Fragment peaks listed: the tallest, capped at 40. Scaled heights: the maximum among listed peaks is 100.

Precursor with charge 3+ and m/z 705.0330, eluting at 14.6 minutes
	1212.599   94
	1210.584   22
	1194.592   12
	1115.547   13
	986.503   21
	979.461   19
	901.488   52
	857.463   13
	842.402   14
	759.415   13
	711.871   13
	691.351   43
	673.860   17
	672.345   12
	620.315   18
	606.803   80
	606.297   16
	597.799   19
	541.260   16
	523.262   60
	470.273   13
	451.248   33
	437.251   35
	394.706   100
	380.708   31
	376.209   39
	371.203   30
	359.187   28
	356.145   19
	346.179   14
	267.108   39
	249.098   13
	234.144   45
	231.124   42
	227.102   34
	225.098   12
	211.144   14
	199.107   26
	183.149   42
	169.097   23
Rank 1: GAKHEPAPIPEEGKW(ox)VHSK [90%]
Formula: C95H145N27O28; Matched intensity: 80%; Backbone bonds with an ion: 12 of 18; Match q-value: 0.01; Source protein: NIF system FeS cluster assembly NifU N-terminal domain-containing protein (RIL182_01791, C7GFG2); Location: 16-34; Taxon: Roseburia intestinalis; Residues whose order the peaks leave open: G1-E5, G13-K14, S18-K19
Annotated peaks: 394.71 (b8 2+), 1212.60 (y10), 606.80 (y10 2+), 523.26 (b5), 901.49 (b9), 234.14 (y2), 691.35 (b7), 183.15 (int. PI-CO), 376.21 (b4-H2O), 267.11 (int. HE), 227.10 (int. EP), 451.25 (b9 2+), 371.20 (y3), 199.11 (int. EP-CO), 169.10 (int. PA), 986.50 (y8), 356.15 (int. PEE), 597.80 (y10-H2O 2+), 620.32 (b6), 541.26 (int. PEEGK), 211.14 (int. PI), 346.18 (b7 2+), 857.46 (y7), 711.87 (y12 2+), 470.27 (y4), 1115.55 (y9), 249.10 (int. HE-H2O), 672.35 (y5), 1194.59 (y10-H2O), 225.10 (int. HS)

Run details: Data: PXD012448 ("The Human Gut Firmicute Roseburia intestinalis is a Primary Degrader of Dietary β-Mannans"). Material from Roseburia intestinalis L1-82 was analysed. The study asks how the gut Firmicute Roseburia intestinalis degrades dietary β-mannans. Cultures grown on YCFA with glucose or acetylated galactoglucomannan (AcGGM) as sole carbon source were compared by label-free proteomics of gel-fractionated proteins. Sample details: strain: L1-82; genome: PRJNA30005; medium: YCFA with 0.5% glucose; time: mid-exponential phase. Cleaved with trypsin. MS instrument: Q Exactive | fragmentation: HCD.